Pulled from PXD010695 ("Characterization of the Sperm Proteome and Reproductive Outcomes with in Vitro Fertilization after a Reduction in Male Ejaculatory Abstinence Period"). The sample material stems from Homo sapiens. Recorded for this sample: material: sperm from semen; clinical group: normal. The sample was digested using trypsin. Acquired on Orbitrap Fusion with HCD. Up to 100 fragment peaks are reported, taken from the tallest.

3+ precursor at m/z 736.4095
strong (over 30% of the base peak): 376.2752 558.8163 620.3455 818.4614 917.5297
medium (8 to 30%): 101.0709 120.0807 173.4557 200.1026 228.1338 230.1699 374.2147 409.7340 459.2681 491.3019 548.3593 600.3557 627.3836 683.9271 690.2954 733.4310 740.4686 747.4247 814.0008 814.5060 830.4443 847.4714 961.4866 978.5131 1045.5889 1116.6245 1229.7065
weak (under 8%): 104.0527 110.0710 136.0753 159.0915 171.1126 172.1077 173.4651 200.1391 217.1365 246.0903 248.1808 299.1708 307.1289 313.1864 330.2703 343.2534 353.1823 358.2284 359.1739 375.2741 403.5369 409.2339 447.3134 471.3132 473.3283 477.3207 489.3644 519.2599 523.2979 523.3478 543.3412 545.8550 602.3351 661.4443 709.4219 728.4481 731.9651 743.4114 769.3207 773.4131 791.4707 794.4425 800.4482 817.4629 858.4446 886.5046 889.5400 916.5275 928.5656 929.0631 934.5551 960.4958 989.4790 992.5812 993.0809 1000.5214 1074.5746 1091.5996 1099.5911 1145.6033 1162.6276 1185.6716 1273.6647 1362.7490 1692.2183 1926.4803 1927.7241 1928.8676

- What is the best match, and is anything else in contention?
  [+229.1629]-LQEFAVQALMNLEDK[+229.1629], probability 99%

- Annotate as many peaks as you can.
  y1 = 376.28, y2 = 491.30, y3 = 620.35, y4 = 733.43, y5 = 847.47, y6 = 978.51, y7 = 1091.60, y8 = 1162.63, b1 = 343.25, b2 = 471.31, b3 = 600.36, b4 = 747.42, b5 = 818.46, b6 = 917.53, b7 = 1045.59, b8 = 1116.62, b9 = 1229.71, y3-H2O = 602.34, y5-NH3 = 830.44, y6-H2O = 960.50, y6-NH3 = 961.49, y7-NH3 = 1074.57, y8-NH3 = 1145.60, y9-NH3 = 1273.66, b5-H2O = 800.45, b8-NH3 = 1099.59, a6 = 889.54, internal AV = 171.11, internal QA-CO = 172.11, internal QA = 200.10, internal VQ-CO = 200.14, internal VQ = 228.13, internal MN = 246.09, internal AVQ = 299.17, internal QAL = 313.19, internal LMN = 359.17, immonium Q = 101.07, immonium M = 104.05, immonium F = 120.08, whole tag = 230.17

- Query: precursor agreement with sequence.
  The calculated m/z comes out at 736.4097, for an error of -0.3 ppm.

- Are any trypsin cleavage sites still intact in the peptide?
  No missed sites.

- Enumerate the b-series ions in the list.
  b1, b2, b3, b4, b5, b6, b7, b8 and b9.